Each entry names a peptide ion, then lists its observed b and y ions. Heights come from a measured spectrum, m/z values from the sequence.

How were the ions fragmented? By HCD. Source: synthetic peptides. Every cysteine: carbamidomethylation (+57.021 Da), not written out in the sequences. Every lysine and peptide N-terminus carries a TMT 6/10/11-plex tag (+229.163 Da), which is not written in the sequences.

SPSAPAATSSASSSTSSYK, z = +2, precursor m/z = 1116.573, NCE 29
317.20	679	b1
376.28	340	y1
501.29	230	b3
539.34	200	y2
572.32	999	b4
626.37	140	y3
713.40	170	y4
740.41	210	b6
811.45	260	b7
814.45	110	y5
830.91	190	y15++
866.43	100	y16++
901.48	150	y6
912.50	150	b8
958.48	629	y18++
988.51	190	y7
999.53	110	b9
1075.55	310	y8
1086.56	120	b10
1146.58	180	y9
1157.60	140	b11
1233.62	210	y10
1244.63	110	b12
1320.65	310	y11
1331.66	60	b13
1418.70	40	b14
1421.70	310	y12
1492.73	230	y13
1563.77	90	y14
1660.82	759	y15
1693.81	60	b17
1731.86	100	y16
1856.87	60	b18
1915.94	310	y18

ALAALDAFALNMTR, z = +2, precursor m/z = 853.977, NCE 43
175.12	360	y1
276.17	100	y2
301.21	999	b1
407.21	90	y3
414.29	569	b2
485.33	539	b3
521.25	70	y4
556.37	529	b4
634.33	80	y5
669.45	100	b5
705.37	90	y6
784.48	529	b6
852.44	80	y7
855.51	440	b7
923.48	689	y8
1002.58	120	b8
1038.50	120	y9
1073.62	90	b9
1151.59	80	y10
1222.62	70	y11
1293.66	100	y12
1406.75	100	y13

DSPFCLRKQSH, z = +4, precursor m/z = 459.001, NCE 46
156.08	669	y1
243.11	60	y2
345.20	779	b1
432.23	999	b2
488.28	20	b8+++
529.28	10	b3
530.97	20	b9+++
553.29	20	b7++
579.32	70	y7++
652.86	60	y8++
676.35	50	b4
701.38	20	y9++
728.43	20	y4
1105.57	20	b7

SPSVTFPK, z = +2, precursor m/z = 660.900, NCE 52
317.20	999	b1
376.28	480	y1
414.26	30	b2
473.33	749	y2
501.29	380	b3
600.36	160	b4
620.40	60	y3
701.40	70	b5
721.44	20	y4

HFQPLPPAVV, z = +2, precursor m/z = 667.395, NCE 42
118.09	10	y1
217.15	130	y2
288.19	10	y3
367.23	639	b1
385.24	180	y4
426.75	70	b5++
475.28	20	b6++
482.30	509	y5
514.30	500	b2
642.36	999	b3
739.41	150	b4
852.49	250	b5

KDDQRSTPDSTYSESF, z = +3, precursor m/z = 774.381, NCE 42
166.09	999	y1
253.12	549	y2
294.22	20	b1++
351.73	190	b2++
409.24	450	b3++
473.27	40	b4++
551.32	70	b5++
587.43	50	b1
594.84	20	b6++
645.36	50	b7++
693.89	20	b8++
702.46	140	b2
751.40	490	b9++
794.92	100	b10++
817.48	390	b3
845.44	130	b11++
926.98	30	b12++
945.54	10	b4
970.49	20	b13++

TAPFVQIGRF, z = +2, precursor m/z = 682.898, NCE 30
166.09	30	y1
322.19	30	y2
331.22	649	b1
379.21	90	y3
402.26	999	b2
482.27	30	y8++
492.29	50	y4
517.79	20	y9++
600.36	639	b9++
620.35	70	y5
646.38	280	b4
719.42	40	y6
745.44	210	b5
866.49	20	y7
873.50	220	b6
963.54	450	y8
986.59	60	b7
1034.58	210	y9
1043.61	30	b8

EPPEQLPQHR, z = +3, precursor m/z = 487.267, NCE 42
175.12	430	y1
269.15	140	y4++
312.18	130	y2
359.21	839	b1
440.24	140	y3
456.27	899	b2
537.29	999	y4
553.32	10	b3
643.34	30	b9++
650.37	120	y5
682.36	440	b4
778.43	60	y6
810.42	150	b5
907.47	10	y7

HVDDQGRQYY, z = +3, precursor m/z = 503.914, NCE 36
182.08	190	y1
184.12	140	b1++
233.65	30	b2++
291.17	390	b3++
345.14	40	y2
348.68	210	b4++
367.23	999	b1
412.71	20	b5++
441.22	10	b6++
466.30	110	b2
519.27	340	b7++
581.32	200	b3
583.30	200	b8++
629.30	20	y4
664.83	50	b9++
686.33	380	y5
696.35	320	b4
814.38	220	y6
824.41	30	b5
881.43	30	b6
929.41	150	y7
1044.44	110	y8
1143.51	20	y9

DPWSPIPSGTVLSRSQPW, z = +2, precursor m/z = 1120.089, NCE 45
205.10	40	y1
302.15	180	y2
345.20	999	b1
442.25	180	b2
628.33	90	b3
673.34	20	y5
715.36	80	b4
760.37	20	y6
812.41	20	b5
873.46	10	y7
925.50	50	b6
972.53	10	y8
1130.60	10	y10
1217.63	10	y11
1314.68	80	y12
1524.82	40	y14
1611.85	10	y15
1894.98	20	y17

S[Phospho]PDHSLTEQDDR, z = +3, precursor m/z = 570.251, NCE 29
175.12	599	y1
290.15	959	y2
373.66	919	b4++
397.17	380	b1
405.17	80	y3
417.17	999	b5++
473.72	180	b6++
524.24	140	b7++
533.23	250	y4
550.75	270	y9++
588.76	120	b8++
609.25	450	b3
656.79	280	y11++
662.27	300	y5
710.30	390	b10++
746.31	100	b4
763.32	959	y6
767.82	90	b11++
876.41	440	y7
946.42	40	b6
963.44	440	y8

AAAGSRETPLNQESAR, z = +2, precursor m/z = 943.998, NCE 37
175.12	999	y1
246.16	182	y2
301.21	454	b1
333.19	726	y3
372.24	272	b2
443.28	272	b3
500.30	272	b4
590.29	182	y5
649.36	91	b11++
704.33	182	y6
743.44	182	b6
758.38	91	y14++
777.91	272	b13++
821.42	363	b14++
856.94	363	b15++
872.48	182	b7
914.47	726	y8
1015.52	454	y9
1144.56	182	y10
1297.71	91	b11
1554.81	272	b13

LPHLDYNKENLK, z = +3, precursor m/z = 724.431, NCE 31
343.25	557	b1
376.28	115	y1
489.36	49	y2
545.36	33	y5++
577.37	16	b3
602.38	33	y6++
603.40	49	y3
683.91	344	y7++
690.45	16	b4
720.42	49	b8++
732.45	49	y4
741.42	98	y8++
784.95	33	b9++
797.96	147	y9++
805.48	147	b5
841.97	33	b10++
866.49	65	y10++
898.51	33	b11++
915.02	999	y11++

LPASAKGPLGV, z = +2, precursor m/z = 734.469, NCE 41
288.19	10	y3
343.25	999	b1
385.24	50	y4
440.31	60	b2
442.27	40	y5
511.34	80	b3
513.84	70	b6++
542.35	100	b7++
563.35	20	y10++
590.88	20	b8++
598.38	120	b4
647.42	30	b9++
669.41	70	b5
675.93	20	b10++
799.52	150	y6
870.56	100	y7
957.59	90	y8
1028.63	50	y9
1125.68	300	y10